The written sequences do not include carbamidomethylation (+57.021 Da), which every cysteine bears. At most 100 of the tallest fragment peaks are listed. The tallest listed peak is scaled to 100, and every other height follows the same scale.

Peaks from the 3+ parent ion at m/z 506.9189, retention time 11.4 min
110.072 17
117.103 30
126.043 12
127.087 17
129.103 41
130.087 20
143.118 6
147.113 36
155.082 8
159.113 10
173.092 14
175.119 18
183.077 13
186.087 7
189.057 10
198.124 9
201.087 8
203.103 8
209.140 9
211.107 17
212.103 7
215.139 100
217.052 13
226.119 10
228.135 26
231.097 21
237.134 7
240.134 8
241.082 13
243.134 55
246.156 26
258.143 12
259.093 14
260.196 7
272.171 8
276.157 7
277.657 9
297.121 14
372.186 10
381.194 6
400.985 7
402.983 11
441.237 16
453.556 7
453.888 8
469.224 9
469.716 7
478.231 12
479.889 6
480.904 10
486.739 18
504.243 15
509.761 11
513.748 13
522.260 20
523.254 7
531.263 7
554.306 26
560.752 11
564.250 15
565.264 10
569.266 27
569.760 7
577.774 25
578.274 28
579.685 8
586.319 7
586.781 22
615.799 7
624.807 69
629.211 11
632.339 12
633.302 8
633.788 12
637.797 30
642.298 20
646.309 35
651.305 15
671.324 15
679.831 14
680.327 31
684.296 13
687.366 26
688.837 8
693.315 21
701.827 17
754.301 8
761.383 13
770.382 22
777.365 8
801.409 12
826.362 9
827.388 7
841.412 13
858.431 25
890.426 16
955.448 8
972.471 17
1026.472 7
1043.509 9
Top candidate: VQTEK[Carbamyl]EEKEEAR
Match confidence: 0.75
Alternative assignments: [Carbamyl]-VQTEKEEKEEAR [0.10]
Protein match: Pre-mRNA-processing factor 40 homolog A (PRPF40A, O75400) | Protein positions: 446-457 | Protein's organism: Homo sapiens
Peaks accounted for, taking the likeliest candidate: y10 2+ (646.31); y10-NH3 2+ (637.80); b2 (228.14); y2 (246.16); y9-H2O 2+ (586.78); y8-H2O 2+ (522.26); y1 (175.12); b2-NH3 (211.11); y11-NH3 2+ (701.83); y7 (890.43); y4 (504.24); y6 (761.38); y5 (632.34); y6-H2O 2+ (372.19); y8-H2O (1043.51); y8 2+ (531.26); y6 2+ (381.19)

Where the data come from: The sample under study is from Homo sapiens. Conditions of this sample: treatment: bait: biotinylated LINC00955 RNA probe. Digestion enzyme: trypsin. Fragment spectra were generated by HCD and measured on Q Exactive HF.